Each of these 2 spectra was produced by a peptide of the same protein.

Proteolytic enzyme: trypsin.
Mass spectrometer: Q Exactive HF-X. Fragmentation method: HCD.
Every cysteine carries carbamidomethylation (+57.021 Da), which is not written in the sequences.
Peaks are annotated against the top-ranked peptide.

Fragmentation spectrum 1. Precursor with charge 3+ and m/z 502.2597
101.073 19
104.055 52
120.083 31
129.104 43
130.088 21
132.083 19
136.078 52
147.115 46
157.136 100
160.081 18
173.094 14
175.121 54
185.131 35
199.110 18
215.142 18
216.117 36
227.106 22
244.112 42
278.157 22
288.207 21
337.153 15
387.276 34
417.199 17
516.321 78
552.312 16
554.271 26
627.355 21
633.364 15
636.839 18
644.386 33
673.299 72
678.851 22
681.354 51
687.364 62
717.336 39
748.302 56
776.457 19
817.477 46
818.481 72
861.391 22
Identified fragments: {"175.121": "y1+", "288.207": "y2+", "387.276": "y3+", "516.321": "y4+", "644.386": "y5+", "636.839": "y10++", "687.364": "y11++", "748.302": "b6+", "861.391": "b7+", "627.355": "y5-NH3+", "678.851": "y11-NH3++", "101.073": "imm Q", "104.055": "imm M"}
Proposed peptides:
* MTERN(deam)DLQEVLR: probable, 95%

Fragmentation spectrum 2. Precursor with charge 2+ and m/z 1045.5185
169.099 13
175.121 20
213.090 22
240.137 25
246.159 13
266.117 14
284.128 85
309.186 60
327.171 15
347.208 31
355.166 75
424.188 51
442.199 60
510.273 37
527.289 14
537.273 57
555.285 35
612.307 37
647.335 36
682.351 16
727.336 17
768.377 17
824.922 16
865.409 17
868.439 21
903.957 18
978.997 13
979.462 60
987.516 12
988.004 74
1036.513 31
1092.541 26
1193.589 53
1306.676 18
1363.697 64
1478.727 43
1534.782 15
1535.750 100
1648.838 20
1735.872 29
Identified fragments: {"175.121": "y1+", "246.159": "y2+", "347.208": "y3+", "510.273": "y4+", "647.335": "y5+", "865.409": "y7+", "979.462": "y8+", "1092.541": "y9+", "1193.589": "y10+", "1306.676": "y11+", "1363.697": "y12+", "682.351": "y12++", "1478.727": "y13+", "1535.750": "y14+", "768.377": "y14++", "1648.838": "y15+", "824.922": "y15++", "1735.872": "y16+", "868.439": "y16++", "903.957": "y17++", "988.004": "y19++", "213.090": "b2+", "284.128": "b3+", "355.166": "b4+", "442.199": "b5+", "555.285": "b6+", "612.307": "b7+", "727.336": "b8+", "978.997": "y19-H2O++", "266.117": "b3-H2O+", "424.188": "b5-H2O+", "537.273": "b6-H2O+", "327.171": "a4+", "527.289": "a6+", "1036.513": "prec-H2O++", "169.099": "internal PA", "240.137": "internal PAA"}
Proposed peptides:
* DPAASLGN(deam)GLTINSMHYTAR: secure, 99%

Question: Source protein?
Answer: Arginine deiminase (arcA, A0AAW9JM70, Carnobacterium maltaromaticum).

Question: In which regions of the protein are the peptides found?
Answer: DPAASLGNGLTINSMHYTAR (161-180), MTERNDLQEVLR (312-323).

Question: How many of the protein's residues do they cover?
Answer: 32 of 412 residues (8%).